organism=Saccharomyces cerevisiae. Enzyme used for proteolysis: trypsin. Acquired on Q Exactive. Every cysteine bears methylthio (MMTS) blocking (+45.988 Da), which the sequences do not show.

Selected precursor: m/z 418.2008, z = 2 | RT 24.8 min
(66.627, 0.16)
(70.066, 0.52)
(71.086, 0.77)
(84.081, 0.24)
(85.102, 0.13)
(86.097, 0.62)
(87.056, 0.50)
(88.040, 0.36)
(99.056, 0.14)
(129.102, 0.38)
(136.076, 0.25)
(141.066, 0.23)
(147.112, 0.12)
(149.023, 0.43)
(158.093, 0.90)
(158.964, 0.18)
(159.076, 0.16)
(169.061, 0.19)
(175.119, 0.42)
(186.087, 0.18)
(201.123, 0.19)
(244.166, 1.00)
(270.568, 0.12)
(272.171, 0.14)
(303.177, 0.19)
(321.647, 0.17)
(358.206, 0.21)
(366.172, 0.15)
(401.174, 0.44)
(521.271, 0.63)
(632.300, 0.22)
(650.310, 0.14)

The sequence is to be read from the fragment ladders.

The precursor sits at m/z 418.2008 with charge 2+, so the neutral mass is 834.387 Da.

y ions: C-terminus first, starting mass water plus a proton (19.018):
y1 147.112: +128.094 = K
y2 244.166: +97.054 = P
y3 358.206: +114.040 = N
y4 521.271: +163.065 = Y
y5 650.310: +129.039 = E
Spacing between the final y ion and MH+: 185.08 = possibly A + N, or G + Q (order not shown)

Sequence with mass gaps: {185.08}EYNPK.

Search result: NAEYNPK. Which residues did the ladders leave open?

The gap of 185.08 is NA, calculated 185.080.
Whole peptide: calculated 834.387 Da, measured 834.387.

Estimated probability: 99%
Fragment annotation:
immonium P 70.066
immonium K-NH3 84.081
a(1) 87.056
y(1)-H2O 129.102
immonium Y 136.076
y(1) 147.112
a(2) 158.093
b(2)-NH3 169.061
b(2) 186.087
y(2) 244.166
y(3) 358.206
y(4) 521.271
y(5)-H2O 632.300
y(5) 650.310